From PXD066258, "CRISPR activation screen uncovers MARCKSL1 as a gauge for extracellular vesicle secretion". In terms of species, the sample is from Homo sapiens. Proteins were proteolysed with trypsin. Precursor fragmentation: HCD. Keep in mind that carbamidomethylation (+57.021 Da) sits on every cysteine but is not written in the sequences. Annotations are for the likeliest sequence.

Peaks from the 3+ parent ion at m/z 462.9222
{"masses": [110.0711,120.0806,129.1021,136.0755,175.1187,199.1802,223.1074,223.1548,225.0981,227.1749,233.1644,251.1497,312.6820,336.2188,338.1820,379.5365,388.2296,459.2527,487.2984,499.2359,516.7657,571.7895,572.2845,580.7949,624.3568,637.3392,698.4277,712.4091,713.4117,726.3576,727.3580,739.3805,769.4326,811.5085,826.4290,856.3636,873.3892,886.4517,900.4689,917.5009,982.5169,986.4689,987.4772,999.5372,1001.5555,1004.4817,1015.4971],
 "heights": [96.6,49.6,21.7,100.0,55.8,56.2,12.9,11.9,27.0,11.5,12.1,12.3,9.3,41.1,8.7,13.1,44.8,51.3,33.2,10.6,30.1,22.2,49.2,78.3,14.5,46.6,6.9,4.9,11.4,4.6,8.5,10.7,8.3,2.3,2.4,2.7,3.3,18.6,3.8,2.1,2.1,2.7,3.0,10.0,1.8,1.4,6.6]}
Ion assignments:
- y1, 175.1187
- y5²⁺, 336.2188
- y7, 917.5009
- y7²⁺, 459.2527
- y8²⁺, 516.7657
- y9²⁺, 580.7949
- y10²⁺, 637.3392
- b2, 227.1749
- y6-NH3, 769.4326
- y7-NH3, 900.4689
- y8-NH3, 1015.4971
- y9-H2O²⁺, 571.7895
- y9-NH3²⁺, 572.2845
- a2, 199.1802
Hits:
- LLQDMDINRLR [0.99]
Mods: none
Formula: C58H103N19O18S
Monoisotopic mass: 1385.7449 Da
Share of listed intensity explained: 45%
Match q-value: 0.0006
Observed mass: 1385.745 Da
Order not shown by the fragments: M5-D6, I7-L10